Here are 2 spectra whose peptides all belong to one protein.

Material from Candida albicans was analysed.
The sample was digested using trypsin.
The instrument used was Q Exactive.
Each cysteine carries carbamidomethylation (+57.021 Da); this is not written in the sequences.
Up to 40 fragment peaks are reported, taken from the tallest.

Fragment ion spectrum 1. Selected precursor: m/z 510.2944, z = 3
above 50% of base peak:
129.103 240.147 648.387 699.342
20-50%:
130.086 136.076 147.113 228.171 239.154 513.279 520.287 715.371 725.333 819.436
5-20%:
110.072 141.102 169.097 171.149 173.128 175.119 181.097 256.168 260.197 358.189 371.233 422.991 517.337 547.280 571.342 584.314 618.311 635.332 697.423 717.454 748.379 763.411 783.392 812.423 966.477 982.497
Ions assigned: 129.10: y(1)-H2O | 699.34: b(6) | 513.28: b(4) | 147.11: y(1) | 130.09: y(1)-NH3 | 635.33: b(11)^2 | 584.31: b(5) | 517.34: y(4) | 717.45: y(6) | 260.20: y(2) | 812.42: b(7) | 371.23: a(3)
Likeliest peptide: RIENADLTVKEIK 99%

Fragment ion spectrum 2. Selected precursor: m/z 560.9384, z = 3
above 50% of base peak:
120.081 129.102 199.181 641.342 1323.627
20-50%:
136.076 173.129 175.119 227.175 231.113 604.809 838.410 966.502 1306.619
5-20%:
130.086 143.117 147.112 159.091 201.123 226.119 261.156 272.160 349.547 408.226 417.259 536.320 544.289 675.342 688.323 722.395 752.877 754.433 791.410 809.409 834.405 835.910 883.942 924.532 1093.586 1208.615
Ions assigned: 129.10: y(1)-H2O | 1323.63: y(10) | 120.08: immonium F | 1306.62: y(10)-NH3 | 231.11: a(2) | 604.81: y(9)^2 | 147.11: y(1) | 1093.59: y(8) | 536.32: y(4) | 408.23: y(3) | 261.16: y(2) | 159.09: immonium W | 130.09: y(1)-NH3 | 722.40: y(5) | 1208.62: y(9)
Likeliest peptide: [Gln->pyro-Glu]-QFVDDKENWKFNK 99%

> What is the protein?
WKF domain-containing protein (CAALFM_C307600WA, Q5ADW1).

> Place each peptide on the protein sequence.
RIENADLTVKEIK (30-42), QFVDDKENWKFNK (86-98).

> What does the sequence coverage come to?
They account for 26 of the protein's 216 residues (12%).